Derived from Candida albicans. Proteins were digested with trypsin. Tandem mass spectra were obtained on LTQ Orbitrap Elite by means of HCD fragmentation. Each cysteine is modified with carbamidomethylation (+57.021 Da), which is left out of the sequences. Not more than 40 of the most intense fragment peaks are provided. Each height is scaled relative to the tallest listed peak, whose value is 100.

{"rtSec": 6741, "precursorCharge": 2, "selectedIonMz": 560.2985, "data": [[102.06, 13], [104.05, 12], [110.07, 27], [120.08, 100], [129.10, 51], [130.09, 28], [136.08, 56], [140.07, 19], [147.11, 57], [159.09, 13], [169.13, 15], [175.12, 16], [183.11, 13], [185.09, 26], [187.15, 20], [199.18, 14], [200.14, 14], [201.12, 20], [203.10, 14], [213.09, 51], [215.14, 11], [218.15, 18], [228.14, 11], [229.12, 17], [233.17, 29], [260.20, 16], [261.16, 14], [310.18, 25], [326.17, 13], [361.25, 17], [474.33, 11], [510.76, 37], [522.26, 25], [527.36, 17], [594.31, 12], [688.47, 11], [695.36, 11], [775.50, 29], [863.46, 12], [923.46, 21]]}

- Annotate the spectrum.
  y(1)+ +K (147.11); y(2)+ +Y (310.18); y(4)+ +HF (594.31); y(5)+ +T (695.36); y(7)+ +DL (923.46); y(8)++ +P (510.76); y(1)-H2O+ (129.10); y(1)-NH3+ (130.09); a(2)+ (169.13); int PD-CO (185.09); int LT-CO (187.15); int DL-CO (201.12); int PD (213.09); int LT (215.14); int DL (229.12); int PDL (326.17); immonium H (110.07); immonium F (120.08); immonium Y (136.08)

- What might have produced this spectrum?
  VPDLTHFYK (near certain, 99%)

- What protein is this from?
  Succinate dehydrogenase [ubiquinone] iron-sulfur subunit, mitochondrial (SDH2, Q59QN7), residues 131 to 139.

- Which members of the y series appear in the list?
  y1, y2, y4, y5, y7 and y8.

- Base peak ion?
  mz=120.08; ion=immonium F; description=the immonium ion of phenylalanine